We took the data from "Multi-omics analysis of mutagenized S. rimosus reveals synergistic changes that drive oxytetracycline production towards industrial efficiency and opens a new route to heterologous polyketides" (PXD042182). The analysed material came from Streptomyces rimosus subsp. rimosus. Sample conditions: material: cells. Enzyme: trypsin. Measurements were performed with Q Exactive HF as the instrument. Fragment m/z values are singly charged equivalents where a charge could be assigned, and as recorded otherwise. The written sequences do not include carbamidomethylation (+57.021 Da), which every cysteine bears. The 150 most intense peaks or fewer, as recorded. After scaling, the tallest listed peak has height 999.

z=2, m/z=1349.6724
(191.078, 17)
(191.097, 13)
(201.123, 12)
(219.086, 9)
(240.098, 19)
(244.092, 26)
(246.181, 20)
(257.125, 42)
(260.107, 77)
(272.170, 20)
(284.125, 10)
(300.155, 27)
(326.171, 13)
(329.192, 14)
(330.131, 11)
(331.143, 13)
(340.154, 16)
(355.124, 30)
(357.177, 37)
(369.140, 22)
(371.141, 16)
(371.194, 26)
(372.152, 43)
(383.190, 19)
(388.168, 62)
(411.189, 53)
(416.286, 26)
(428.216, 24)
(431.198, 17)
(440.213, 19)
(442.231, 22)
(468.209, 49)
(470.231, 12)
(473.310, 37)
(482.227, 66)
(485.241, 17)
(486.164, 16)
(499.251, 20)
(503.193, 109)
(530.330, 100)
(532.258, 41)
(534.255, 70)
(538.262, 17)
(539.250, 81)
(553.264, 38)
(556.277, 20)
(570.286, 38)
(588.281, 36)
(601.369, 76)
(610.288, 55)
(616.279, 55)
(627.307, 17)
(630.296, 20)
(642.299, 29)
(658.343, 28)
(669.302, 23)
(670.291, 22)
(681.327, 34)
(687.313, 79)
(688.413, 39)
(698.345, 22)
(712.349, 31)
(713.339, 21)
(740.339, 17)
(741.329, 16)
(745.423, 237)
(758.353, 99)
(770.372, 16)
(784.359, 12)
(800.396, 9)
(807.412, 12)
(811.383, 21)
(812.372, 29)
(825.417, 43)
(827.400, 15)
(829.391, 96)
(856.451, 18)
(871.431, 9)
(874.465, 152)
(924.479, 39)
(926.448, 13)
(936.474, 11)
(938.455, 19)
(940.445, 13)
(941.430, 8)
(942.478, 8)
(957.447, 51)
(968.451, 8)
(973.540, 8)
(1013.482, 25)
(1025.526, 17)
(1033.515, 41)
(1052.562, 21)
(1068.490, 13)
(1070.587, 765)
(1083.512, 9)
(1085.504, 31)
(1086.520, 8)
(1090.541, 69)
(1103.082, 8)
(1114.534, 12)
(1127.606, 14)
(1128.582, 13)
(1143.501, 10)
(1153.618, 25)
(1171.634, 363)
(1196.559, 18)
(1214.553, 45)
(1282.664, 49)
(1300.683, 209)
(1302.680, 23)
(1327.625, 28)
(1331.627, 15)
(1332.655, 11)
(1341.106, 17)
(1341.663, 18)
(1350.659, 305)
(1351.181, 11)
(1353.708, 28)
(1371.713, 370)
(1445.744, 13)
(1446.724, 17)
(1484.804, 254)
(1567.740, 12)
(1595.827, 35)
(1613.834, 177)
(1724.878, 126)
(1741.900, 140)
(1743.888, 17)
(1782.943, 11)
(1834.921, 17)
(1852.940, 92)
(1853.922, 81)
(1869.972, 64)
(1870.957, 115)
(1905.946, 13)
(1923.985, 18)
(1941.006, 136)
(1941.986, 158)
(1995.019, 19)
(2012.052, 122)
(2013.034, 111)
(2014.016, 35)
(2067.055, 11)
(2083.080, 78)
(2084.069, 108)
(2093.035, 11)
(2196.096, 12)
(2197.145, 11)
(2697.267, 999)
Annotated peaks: int(QD) 244.09; y2 246.18; int(QQ) 257.13; b2 260.11; int(DLA) 300.16; int(PVE) 326.17; int(QDL) 357.18; b3-17 371.14; int(QEL) 371.19; int(QQD) 372.15; int(PVEG) 383.19; b3 388.17; y4 416.29; int(QDLA) 428.22; int(QELA) 442.23; y5 473.31; b4-17 486.16; int(QQEL) 499.25; b4 503.19; y6 530.33; a5 588.28; y7 601.37; b5 616.28; b6-18 669.30; b6-17 670.29; b6 687.31; b7-18 740.34; b7-17 741.33; y9 745.42; b7 758.35; b8-18 811.38; b8-17 812.37; b8 829.39; y10-18 856.45; y10 874.47; b9 957.45; y11 973.54; y22-17^2+ 1033.52; y12-18 1052.56; b10-17 1068.49; y12 1070.59; b10 1085.50; y13-18 1153.62; y13 1171.63; b11 1214.55; y14-18 1282.66; y14 1300.68; b12 1327.63; y15-18 1353.71; y15 1371.71; y16 1484.80; y17-18 1595.83; y17 1613.83; y18-17 1724.88; y18 1741.90; y19-17 1852.94; y19 1869.97; y20-17 1923.99; y20 1941.01; y21-17 1995.02; y21 2012.05; y22 2083.08; y22 isotope 2084.07
Candidate sequences:
1. MQQDLAAAQQELAETPVEGSAGGGLVK, 99%
Modified residues: none; Elemental formula: C113H188N32O42S; Calculated mass: 2697.3280 Da; Error: +0.8 ppm; Matched intensity: 59%; Bond coverage: 22 of 26; Protein match: Nucleoid-associated protein SRIMR7_18125 (SRIMR7_18125, A0ABY3Z3F3); Residues: 19-45; Organism: Streptomyces rimosus; Neutral mass: 2697.330 Da; Stretches of unproven order: M1-Q2, G19-S20, G24-L25, V26-K27